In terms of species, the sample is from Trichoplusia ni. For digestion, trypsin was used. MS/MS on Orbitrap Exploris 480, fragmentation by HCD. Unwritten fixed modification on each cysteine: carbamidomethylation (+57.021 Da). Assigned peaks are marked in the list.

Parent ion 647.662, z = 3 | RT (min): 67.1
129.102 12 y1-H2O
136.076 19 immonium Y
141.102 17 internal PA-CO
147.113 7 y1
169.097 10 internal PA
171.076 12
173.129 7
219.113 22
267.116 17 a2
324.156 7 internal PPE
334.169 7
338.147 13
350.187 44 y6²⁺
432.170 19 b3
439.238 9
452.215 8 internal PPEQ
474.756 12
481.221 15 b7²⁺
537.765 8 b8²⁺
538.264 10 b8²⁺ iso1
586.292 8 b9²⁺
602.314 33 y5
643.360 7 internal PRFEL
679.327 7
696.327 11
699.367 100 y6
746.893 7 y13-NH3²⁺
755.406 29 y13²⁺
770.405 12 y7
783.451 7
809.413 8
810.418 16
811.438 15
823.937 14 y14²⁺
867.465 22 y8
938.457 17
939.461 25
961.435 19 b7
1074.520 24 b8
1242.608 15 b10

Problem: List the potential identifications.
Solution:
* YMHPRFELPAPPEQTK	0.99

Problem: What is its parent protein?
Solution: Cleavage and polyadenylation specificity factor subunit 4 (LOC113497864, A0A7E5VYL7), residues 165 to 180.